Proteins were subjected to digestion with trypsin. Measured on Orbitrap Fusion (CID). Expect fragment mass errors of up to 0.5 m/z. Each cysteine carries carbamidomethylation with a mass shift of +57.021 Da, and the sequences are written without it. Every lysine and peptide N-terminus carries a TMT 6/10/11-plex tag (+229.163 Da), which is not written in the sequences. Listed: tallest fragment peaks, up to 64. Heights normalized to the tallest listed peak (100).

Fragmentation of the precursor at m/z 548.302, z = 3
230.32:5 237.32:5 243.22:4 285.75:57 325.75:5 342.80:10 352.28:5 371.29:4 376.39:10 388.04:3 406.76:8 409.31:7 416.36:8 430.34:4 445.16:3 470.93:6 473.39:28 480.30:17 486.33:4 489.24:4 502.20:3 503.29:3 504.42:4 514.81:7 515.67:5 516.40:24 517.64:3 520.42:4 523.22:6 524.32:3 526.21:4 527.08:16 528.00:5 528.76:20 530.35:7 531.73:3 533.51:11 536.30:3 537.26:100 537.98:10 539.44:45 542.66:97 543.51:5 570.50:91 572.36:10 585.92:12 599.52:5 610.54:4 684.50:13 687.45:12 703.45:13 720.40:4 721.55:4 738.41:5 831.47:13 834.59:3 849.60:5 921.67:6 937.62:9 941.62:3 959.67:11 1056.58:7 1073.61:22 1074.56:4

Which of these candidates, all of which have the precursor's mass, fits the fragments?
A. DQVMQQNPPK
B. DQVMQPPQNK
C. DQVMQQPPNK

Candidate A: DQVMQQNPPK.

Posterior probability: 99%
Labelled peaks:
y3 2+ 285.75
y4 2+ 342.80
y1 376.39
y5 2+ 406.76
b5 2+ 416.36
y6 2+ 470.93
y2 473.39
b6 2+ 480.30
y7 2+ 536.30
b7 2+ 537.26
parent-H2O 3+ 542.66
y3 570.50
b3 572.36
y8 2+ or b8 2+ 585.92
y4 684.50
b4 703.45
b5 831.47
b6 959.67
b7-NH3 1056.58
b7 1073.61
b7 iso1 1074.56